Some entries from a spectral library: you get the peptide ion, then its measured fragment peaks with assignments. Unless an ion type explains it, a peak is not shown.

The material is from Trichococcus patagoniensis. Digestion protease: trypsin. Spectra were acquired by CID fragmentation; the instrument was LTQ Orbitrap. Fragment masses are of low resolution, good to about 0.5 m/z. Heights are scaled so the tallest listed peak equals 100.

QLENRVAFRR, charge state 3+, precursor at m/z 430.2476
[175.2,4] (y1),
[307.0,14] (y7+++),
[424.6,100] (p-H2O+++),
[459.8,9] (y7++),
[524.4,15] (y8++),
[549.4,8] (y4),
[558.0,7] (b9++)
Probability: 99%

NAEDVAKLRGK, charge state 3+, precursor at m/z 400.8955
[386.3,11] (y7++),
[444.0,12] (y8++),
[499.3,21] (b9++ or y9-H2O++),
[508.3,100] (y9++),
[543.8,53] (y10++),
[672.5,3] (y6)
Probability: 99%

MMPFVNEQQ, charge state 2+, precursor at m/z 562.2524
[258.1,2] (y2-NH3),
[275.1,8] (y2),
[501.1,4] (y4-NH3),
[518.0,100] (y4),
[554.0,13] (p-NH3++),
[606.1,80] (b5),
[617.2,4] (y5),
[720.4,21] (b6),
[721.5,3] (b6 13C),
[849.1,11] (b7),
[861.4,11] (y7)
Probability: 99%

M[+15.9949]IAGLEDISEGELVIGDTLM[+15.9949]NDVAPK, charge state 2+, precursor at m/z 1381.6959
[631.0,10] (b6),
[728.0,14] (b7-H2O),
[831.2,8] (a8),
[859.4,22] (b8),
[946.2,22] (b9),
[1004.2,17] (y9),
[1075.1,12] (b10),
[1176.3,78] (y11),
[1216.3,17] (y23++),
[1251.8,13] (y24++),
[1272.5,10] (y12-NH3),
[1289.4,100] (y12),
[1290.5,74] (y12 13C),
[1388.5,9] (y13),
[1473.3,49] (b14),
[1474.4,53] (b14 13C),
[1501.9,30] (y14),
[1502.8,8] (y14 13C),
[1586.5,70] (b15),
[1587.4,30] (b15 13C),
[1643.6,23] (b16),
[1687.4,46] (y16),
[1903.6,43] (y18),
[1955.8,8] (b19-NH3)
Probability: 99%